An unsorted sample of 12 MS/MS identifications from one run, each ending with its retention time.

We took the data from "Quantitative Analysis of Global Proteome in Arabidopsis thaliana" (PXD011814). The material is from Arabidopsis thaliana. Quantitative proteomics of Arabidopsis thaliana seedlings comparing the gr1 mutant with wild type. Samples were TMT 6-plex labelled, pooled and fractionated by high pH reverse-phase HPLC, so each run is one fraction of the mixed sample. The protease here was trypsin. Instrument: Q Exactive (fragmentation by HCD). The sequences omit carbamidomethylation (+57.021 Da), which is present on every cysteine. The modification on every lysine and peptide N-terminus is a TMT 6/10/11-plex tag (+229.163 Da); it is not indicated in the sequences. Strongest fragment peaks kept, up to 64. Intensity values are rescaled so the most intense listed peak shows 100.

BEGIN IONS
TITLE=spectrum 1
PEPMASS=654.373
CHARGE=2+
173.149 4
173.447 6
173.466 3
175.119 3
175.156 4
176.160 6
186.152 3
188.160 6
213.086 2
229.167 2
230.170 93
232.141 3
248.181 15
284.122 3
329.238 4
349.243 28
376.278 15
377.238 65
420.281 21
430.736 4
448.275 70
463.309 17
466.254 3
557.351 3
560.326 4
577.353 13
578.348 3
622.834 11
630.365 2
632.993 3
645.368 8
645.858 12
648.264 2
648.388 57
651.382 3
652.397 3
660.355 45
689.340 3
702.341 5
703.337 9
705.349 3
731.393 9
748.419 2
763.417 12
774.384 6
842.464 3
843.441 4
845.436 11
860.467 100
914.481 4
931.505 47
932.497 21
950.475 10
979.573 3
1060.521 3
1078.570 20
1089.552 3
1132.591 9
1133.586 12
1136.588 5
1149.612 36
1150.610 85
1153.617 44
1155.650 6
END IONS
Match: FAPDANSK [secure, 99%]
Annotated peaks:
376.278,y1
463.309,y2
577.353,y3
648.388,y4
763.417,y5
860.467,y6
430.736,y6²⁺
931.505,y7
466.254,y7²⁺
377.238,b1
448.275,b2
660.355,b4
731.393,b5
845.436,b6
560.326,y3-NH3
842.464,y6-H2O
843.441,y6-NH3
914.481,y7-NH3
349.243,a1
420.281,a2
645.368,p-H2O²⁺
645.858,p-NH3²⁺
213.086,internal PD
284.122,internal APD
230.170,cleaved tag
tR = 18.5 min

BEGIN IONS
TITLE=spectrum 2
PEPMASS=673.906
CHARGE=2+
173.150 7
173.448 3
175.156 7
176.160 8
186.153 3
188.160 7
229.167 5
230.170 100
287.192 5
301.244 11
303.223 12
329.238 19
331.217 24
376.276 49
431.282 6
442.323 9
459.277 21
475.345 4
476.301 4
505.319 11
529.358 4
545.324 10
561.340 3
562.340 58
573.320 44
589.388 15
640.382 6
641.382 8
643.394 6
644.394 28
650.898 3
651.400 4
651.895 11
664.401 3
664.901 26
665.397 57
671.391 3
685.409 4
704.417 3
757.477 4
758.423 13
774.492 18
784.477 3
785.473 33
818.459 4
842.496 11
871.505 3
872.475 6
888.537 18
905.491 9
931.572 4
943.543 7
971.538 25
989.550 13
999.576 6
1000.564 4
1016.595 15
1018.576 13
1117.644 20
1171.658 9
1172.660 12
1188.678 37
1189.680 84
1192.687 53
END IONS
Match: VLSNDNVK [secure, 99%]
Annotated peaks:
376.276,y1
475.345,y2
589.388,y3
704.417,y4
818.459,y5
905.491,y6
1018.576,y7
329.238,b1
442.323,b2
529.358,b3
643.394,b4
758.423,b5
872.475,b6
971.538,b7
1000.564,y7-H2O
301.244,a1
943.543,a7
664.901,p-H2O²⁺
665.397,p-NH3²⁺
230.170,cleaved tag
tR = 18.9 min

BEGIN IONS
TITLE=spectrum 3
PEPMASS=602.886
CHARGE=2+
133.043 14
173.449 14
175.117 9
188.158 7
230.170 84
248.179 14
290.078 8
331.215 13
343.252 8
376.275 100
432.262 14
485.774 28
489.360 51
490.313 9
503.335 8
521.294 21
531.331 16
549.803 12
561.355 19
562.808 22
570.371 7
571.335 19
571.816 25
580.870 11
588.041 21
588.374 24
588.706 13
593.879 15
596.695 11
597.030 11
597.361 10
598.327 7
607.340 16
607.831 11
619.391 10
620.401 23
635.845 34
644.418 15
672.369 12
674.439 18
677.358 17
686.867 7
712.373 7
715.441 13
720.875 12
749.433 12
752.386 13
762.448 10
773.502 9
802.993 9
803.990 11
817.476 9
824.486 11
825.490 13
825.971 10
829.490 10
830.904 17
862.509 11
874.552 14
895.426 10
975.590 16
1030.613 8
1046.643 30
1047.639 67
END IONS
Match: TTVLANK [secure, 99%]
Annotated peaks:
376.275,y1
490.313,y2
561.355,y3
674.439,y4
773.502,y5
874.552,y6
331.215,b1
432.262,b2
531.331,b3
644.418,b4
715.441,b5
829.490,b6
503.335,a3
593.879,p-H2O²⁺
230.170,cleaved tag
tR = 18.3 min

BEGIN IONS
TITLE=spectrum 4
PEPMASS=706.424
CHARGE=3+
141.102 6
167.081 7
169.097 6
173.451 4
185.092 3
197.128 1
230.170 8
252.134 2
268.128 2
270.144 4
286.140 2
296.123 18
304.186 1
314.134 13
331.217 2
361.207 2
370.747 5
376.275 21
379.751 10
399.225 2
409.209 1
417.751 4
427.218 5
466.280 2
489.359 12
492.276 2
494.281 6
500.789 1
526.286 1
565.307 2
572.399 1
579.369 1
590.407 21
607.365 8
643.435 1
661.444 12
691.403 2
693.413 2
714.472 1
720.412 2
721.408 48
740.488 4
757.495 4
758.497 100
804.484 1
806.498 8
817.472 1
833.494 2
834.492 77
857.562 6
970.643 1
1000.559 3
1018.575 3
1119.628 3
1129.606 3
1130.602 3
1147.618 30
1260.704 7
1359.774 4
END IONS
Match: TYLNLPSEIVPATLK [secure, 99%]
Annotated peaks:
376.275,y1
489.359,y2
590.407,y3
661.444,y4
758.497,y5
379.751,y5²⁺
857.562,y6
970.643,y7
331.217,b1
494.281,b2
607.365,b3
721.408,b4
834.492,b5
1018.575,b7
1147.618,b8
1260.704,b9
1359.774,b10
572.399,y3-H2O
643.435,y4-H2O
740.488,y5-H2O
370.747,y5-H2O²⁺
817.472,b5-NH3
1000.559,b7-H2O
1129.606,b8-H2O
1130.602,b8-NH3
579.369,a3
693.413,a4
806.498,a5
1119.628,a8
141.102,internal PA-CO
167.081,internal PS-H2O
169.097,internal PA
185.092,internal PS
197.128,internal VP
252.134,internal PAT-H2O
270.144,internal PAT
296.123,internal PSE-H2O
314.134,internal PSE
427.218,internal LPSE
526.286,internal PSEIV
230.170,cleaved tag
tR = 33.2 min

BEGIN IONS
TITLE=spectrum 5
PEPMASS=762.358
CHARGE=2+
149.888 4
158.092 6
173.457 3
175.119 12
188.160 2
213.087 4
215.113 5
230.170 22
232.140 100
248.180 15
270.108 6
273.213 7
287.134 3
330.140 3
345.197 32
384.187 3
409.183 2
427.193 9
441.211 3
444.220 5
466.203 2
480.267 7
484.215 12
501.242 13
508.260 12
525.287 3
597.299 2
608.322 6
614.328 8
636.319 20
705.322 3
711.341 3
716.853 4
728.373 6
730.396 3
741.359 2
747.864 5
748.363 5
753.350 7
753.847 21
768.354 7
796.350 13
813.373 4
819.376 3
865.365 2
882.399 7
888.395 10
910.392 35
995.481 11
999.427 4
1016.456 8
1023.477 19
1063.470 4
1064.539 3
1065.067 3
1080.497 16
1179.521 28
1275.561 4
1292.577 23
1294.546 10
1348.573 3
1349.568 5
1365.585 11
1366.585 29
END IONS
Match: DYQCNLGPDGR [secure, 99%]
Annotated peaks:
175.119,y1
232.140,y2
444.220,y4
501.242,y5
614.328,y6
728.373,y7
888.395,y8
1016.456,y9
1179.521,y10
345.197,b1
508.260,b2
636.319,b3
796.350,b4
910.392,b5
1023.477,b6
1080.497,b7
1292.577,b9
158.092,y1-NH3
215.113,y2-NH3
330.140,y3-NH3
427.193,y4-NH3
484.215,y5-NH3
597.299,y6-NH3
711.341,y7-NH3
999.427,y9-NH3
1063.470,b7-NH3
1275.561,b9-NH3
480.267,a2
608.322,a3
768.354,a4
882.399,a5
995.481,a6
753.350,p-H2O²⁺
753.847,p-NH3²⁺
213.087,internal PD
270.108,internal GPD
230.170,cleaved tag
tR = 16.8 min

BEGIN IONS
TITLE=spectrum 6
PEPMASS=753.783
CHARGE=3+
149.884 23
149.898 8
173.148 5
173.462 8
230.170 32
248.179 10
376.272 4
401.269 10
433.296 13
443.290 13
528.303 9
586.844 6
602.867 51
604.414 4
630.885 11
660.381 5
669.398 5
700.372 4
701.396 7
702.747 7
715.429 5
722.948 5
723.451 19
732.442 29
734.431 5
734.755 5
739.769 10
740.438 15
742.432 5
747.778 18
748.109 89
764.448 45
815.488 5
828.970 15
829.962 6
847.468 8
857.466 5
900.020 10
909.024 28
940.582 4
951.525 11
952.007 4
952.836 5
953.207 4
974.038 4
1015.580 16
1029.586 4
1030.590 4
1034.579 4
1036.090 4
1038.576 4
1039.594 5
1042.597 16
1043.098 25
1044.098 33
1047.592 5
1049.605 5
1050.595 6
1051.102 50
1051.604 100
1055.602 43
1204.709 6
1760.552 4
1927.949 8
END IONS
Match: GRPSTIVDKDEGLGK [secure, 99%]
Annotated peaks:
376.272,y1
433.296,y2
732.442,y5
847.468,y6
1204.709,y7
602.867,y7²⁺
660.381,y8²⁺
909.024,y13²⁺
443.290,b2
940.582,b7
1055.602,b8
528.303,b8²⁺
764.448,b10²⁺
828.970,b11²⁺
857.466,b12²⁺
701.396,y9-NH3²⁺
900.020,y13-H2O²⁺
1038.576,b8-NH3
747.778,p-H2O³⁺
748.109,p-NH3³⁺
230.170,cleaved tag
tR = 18.2 min

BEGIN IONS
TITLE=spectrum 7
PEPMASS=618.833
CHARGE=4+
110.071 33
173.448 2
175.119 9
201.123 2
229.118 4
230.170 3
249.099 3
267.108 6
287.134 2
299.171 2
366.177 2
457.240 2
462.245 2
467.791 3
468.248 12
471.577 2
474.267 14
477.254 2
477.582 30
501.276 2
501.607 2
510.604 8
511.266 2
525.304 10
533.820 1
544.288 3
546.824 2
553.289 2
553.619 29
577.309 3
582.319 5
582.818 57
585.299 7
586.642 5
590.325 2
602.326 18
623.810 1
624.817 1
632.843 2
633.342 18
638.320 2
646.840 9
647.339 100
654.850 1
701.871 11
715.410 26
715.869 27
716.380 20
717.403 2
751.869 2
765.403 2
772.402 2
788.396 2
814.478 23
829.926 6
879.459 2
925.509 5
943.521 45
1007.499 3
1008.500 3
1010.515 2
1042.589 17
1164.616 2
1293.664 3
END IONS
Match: FKAEDDEHVEVIQGIER [secure, 99%]
Annotated peaks:
175.119,y1
474.267,y4
602.326,y5
715.410,y6
814.478,y7
943.521,y8
1042.589,y9
590.325,y10²⁺
654.850,y11²⁺
467.791,b4²⁺
525.304,b5²⁺
582.818,b6²⁺
1293.664,b7
647.339,b7²⁺
715.869,b8²⁺
477.582,b8³⁺
765.403,b9²⁺
510.604,b9³⁺
829.926,b10²⁺
553.619,b10³⁺
879.459,b11²⁺
586.642,b11³⁺
287.134,y2-NH3
457.240,y4-NH3
585.299,y5-NH3
925.509,y8-H2O
201.123,internal VE-CO
229.118,internal VE
249.099,internal EH-H2O
267.108,internal EH
299.171,internal IQG
366.177,internal EHV
110.071,imm. H
230.170,cleaved tag
tR = 22.3 min

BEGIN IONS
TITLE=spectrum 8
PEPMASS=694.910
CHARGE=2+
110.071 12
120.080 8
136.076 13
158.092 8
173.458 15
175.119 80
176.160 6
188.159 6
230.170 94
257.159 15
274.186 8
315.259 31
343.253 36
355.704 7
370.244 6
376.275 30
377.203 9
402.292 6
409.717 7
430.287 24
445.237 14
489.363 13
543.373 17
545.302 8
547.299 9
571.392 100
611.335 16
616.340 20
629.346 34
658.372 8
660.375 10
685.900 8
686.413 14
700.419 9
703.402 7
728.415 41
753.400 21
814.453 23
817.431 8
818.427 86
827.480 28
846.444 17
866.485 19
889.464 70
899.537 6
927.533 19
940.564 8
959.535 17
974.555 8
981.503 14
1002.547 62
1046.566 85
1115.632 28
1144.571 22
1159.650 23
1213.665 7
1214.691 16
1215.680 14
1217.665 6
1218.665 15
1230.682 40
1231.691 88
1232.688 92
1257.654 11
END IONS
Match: ISLCDALIVR [secure, 99%]
Annotated peaks:
175.119,y1
274.186,y2
571.392,y5
686.413,y6
846.444,y7
959.535,y8
1046.566,y9
343.253,b1
430.287,b2
543.373,b3
703.402,b4
818.427,b5
889.464,b6
1002.547,b7
1115.632,b8
1214.691,b9
158.092,y1-NH3
257.159,y2-NH3
370.244,y3-NH3
315.259,a1
402.292,a2
974.555,a7
685.900,p-H2O²⁺
230.170,cleaved tag
tR = 30.9 min

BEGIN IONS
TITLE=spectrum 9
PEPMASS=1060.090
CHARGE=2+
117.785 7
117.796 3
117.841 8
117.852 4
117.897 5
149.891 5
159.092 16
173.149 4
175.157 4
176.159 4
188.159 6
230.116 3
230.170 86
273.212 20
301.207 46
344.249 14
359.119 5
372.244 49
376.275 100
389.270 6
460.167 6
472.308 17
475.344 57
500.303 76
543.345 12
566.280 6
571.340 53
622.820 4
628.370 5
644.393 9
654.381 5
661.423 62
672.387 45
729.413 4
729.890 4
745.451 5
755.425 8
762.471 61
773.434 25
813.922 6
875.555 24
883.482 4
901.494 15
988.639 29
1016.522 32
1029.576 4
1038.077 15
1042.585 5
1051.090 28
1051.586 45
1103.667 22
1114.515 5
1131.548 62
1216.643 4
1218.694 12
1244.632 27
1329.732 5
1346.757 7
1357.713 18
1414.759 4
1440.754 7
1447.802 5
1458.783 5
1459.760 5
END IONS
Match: AAQATTQDDLLTWVK [secure, 99%]
Annotated peaks:
376.275,y1
475.344,y2
661.423,y3
762.471,y4
875.555,y5
988.639,y6
1103.667,y7
1218.694,y8
1346.757,y9
1447.802,y10
301.207,b1
372.244,b2
500.303,b3
571.340,b4
672.387,b5
773.434,b6
901.494,b7
1016.522,b8
1131.548,b9
1244.632,b10
1357.713,b11
644.393,y3-NH3
745.451,y4-NH3
1329.732,y9-NH3
654.381,b5-H2O
755.425,b6-H2O
883.482,b7-H2O
1114.515,b9-NH3
1440.754,b12-H2O
273.212,a1
344.249,a2
472.308,a3
543.345,a4
1216.643,a10
1051.090,p-H2O²⁺
1051.586,p-NH3²⁺
359.119,internal QDD
460.167,internal TQDD
159.092,imm. W
230.170,cleaved tag
tR = 32.2 min

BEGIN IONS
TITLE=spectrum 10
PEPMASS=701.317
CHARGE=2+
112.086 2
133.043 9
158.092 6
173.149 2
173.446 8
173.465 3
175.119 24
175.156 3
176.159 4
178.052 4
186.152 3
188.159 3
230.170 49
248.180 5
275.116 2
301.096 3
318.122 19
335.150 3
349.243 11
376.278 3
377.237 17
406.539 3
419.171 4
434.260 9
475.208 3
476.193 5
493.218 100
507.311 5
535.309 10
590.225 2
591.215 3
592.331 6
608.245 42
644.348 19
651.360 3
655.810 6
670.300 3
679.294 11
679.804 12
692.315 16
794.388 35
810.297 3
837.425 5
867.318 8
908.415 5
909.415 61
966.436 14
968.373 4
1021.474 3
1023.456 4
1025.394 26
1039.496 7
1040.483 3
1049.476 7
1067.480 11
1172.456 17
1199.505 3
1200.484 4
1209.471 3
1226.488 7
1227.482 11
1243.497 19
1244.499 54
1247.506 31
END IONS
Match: FGTGSDDGTCR [secure, 99%]
Annotated peaks:
175.119,y1
335.150,y2
493.218,y4
608.245,y5
810.297,y7
867.318,y8
968.373,y9
1025.394,y10
377.237,b1
434.260,b2
535.309,b3
592.331,b4
794.388,b6
909.415,b7
966.436,b8
1067.480,b9
158.092,y1-NH3
318.122,y2-NH3
419.171,y3-NH3
475.208,y4-H2O
476.193,y4-NH3
591.215,y5-NH3
1049.476,b9-H2O
349.243,a1
507.311,a3
692.315,p-H2O²⁺
112.086,imm. R-NH3
133.043,imm. C(cam)
230.170,cleaved tag
tR = 15.5 min

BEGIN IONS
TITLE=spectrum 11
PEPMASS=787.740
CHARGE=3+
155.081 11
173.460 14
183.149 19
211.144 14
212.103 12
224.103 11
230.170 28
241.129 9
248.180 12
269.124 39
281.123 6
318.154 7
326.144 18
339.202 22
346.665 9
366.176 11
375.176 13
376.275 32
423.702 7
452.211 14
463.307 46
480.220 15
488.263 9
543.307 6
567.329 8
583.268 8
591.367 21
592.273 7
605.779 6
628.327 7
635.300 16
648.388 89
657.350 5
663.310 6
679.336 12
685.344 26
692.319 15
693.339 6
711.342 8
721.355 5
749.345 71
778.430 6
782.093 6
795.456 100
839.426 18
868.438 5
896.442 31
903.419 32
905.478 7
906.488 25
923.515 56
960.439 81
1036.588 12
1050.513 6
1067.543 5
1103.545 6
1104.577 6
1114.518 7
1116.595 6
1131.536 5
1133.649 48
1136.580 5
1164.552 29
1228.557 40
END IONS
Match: SGGGM[Oxidation]GGPGGPGNPLQFGQSK [secure, 99%]
Annotated peaks:
376.275,y1
463.307,y2
591.367,y3
648.388,y4
795.456,y5
923.515,y6
1036.588,y7
1133.649,y8
567.329,y8²⁺
488.263,b4
635.300,b5
692.319,b6
749.345,b7
903.419,b9
960.439,b10
1114.518,b12
1228.557,b13
778.430,y5-NH3
906.488,y6-NH3
628.327,b6-CH4SO
685.344,b7-CH4SO
839.426,b9-CH4SO
896.442,b10-CH4SO
1050.513,b12-CH4SO
1164.552,b13-CH4SO
721.355,a7
155.081,internal GP
183.149,internal PL-CO
211.144,internal PL
212.103,internal NP
269.124,internal PGN
326.144,internal GPGN
339.202,internal PLQ
366.176,internal PGNP
480.220,internal PGGPGN
230.170,cleaved tag
tR = 23.1 min

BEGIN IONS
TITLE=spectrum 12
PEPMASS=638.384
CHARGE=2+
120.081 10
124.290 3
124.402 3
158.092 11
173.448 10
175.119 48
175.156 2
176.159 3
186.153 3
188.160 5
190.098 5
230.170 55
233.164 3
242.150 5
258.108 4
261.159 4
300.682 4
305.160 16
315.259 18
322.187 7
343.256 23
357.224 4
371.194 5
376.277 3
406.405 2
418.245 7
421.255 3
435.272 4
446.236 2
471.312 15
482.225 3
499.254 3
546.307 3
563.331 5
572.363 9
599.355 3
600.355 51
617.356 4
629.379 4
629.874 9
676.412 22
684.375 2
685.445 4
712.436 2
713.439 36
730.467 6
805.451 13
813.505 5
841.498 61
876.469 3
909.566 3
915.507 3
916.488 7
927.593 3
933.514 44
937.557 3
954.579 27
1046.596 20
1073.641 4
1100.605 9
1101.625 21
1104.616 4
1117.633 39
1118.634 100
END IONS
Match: IQEIQLFR [secure, 99%]
Annotated peaks:
175.119,y1
322.187,y2
435.272,y3
563.331,y4
676.412,y5
805.451,y6
933.514,y7
343.256,b1
471.312,b2
600.355,b3
713.439,b4
841.498,b5
954.579,b6
158.092,y1-NH3
305.160,y2-NH3
418.245,y3-NH3
546.307,y4-NH3
915.507,y7-H2O
916.488,y7-NH3
937.557,b6-NH3
315.259,a1
572.363,a3
685.445,a4
813.505,a5
629.379,p-H2O²⁺
629.874,p-NH3²⁺
233.164,internal LF-CO
242.150,internal IQ
258.108,internal QE
261.159,internal LF
371.194,internal QEI
499.254,internal QEIQ
120.081,imm. F
230.170,cleaved tag
tR = 30.0 min